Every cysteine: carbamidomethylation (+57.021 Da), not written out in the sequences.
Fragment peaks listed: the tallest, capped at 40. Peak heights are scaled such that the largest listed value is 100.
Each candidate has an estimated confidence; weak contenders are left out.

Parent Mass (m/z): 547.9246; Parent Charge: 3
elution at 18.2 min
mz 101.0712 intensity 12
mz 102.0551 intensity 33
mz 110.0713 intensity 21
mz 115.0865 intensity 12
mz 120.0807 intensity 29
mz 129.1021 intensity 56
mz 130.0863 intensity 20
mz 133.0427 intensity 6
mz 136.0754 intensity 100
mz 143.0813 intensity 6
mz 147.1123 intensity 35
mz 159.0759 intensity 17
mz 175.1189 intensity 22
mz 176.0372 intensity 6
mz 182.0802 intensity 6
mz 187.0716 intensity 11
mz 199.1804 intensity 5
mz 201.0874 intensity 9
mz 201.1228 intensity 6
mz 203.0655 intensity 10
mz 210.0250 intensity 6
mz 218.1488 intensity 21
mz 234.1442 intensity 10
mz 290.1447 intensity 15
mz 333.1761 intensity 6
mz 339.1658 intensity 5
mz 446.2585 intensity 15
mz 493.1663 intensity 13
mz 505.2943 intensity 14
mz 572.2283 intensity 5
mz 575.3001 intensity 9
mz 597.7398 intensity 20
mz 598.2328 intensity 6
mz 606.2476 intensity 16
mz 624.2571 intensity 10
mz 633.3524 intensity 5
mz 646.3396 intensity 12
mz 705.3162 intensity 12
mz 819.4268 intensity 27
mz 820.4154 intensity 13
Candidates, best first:
1. EDEHLVASDAELDAK (prob. 99%)
PTMs: none
Theoretical neutral mass: 1640.7530 Da
Mass error: -0.6 ppm
Intensity explained: 43%
Order not fixed by the main ion series: E1-L5, V6-D9
Peaks accounted for:
147.1123  y1
218.1488  y2
333.1761  y3
446.2585  y4
575.3001  y5
646.3396  y6
624.2571  b5
129.1021  y1-H2O
130.0863  y1-NH3
201.1228  y2-NH3
493.1663  b4-H2O
606.2476  b5-H2O
705.3162  b6-H2O
102.0551  a1
110.0713  imm. H

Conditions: Organism of origin: Homo sapiens. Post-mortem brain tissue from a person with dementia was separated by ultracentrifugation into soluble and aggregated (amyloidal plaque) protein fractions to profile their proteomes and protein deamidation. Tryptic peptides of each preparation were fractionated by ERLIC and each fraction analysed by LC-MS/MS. Experimental condition: run type: fraction series; material: post-mortem brain tissue; clinical group: dementia; fraction: ERLIC fraction 15. The protease used was trypsin. Peptide fragmentation: HCD.